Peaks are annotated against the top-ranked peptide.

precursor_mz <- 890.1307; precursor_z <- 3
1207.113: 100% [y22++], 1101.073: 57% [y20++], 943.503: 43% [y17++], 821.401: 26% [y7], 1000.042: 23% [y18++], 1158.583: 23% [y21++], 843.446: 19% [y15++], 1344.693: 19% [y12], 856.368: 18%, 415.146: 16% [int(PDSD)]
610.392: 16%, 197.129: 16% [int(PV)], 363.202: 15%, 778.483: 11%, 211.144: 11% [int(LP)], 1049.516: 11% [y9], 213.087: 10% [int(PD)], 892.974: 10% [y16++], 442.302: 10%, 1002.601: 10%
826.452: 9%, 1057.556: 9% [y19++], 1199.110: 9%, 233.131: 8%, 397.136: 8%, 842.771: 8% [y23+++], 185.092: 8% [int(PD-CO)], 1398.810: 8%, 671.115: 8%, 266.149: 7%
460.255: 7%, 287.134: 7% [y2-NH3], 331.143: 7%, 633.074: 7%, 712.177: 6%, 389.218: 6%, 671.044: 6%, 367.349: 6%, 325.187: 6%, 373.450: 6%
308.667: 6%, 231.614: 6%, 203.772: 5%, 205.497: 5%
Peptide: AALPDSDITVNARPVVLDSETVTER (prob. 0.90)
PTMs: none | Monoisotopic mass: 2667.3715 Da | Error: -0.5 ppm | Protein: Cation efflux family protein (CT0538, Q8KEZ4) | Species: Chlorobaculum tepidum | Measured neutral mass: 2667.370 Da | Order not shown by the fragments: N11-R13, P14-V16, L17-D18, S19-R25

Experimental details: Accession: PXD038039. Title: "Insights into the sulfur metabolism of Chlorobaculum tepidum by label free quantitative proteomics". Sampled organism(s): Chlorobaculum tepidum TLS. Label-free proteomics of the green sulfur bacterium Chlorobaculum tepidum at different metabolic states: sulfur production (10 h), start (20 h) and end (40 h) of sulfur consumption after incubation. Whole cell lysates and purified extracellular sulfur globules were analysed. Sample details: material: whole cell lysate; time: 40 hours post incubation. Peptides were generated by digestion with trypsin. Fragmentation method: HCD.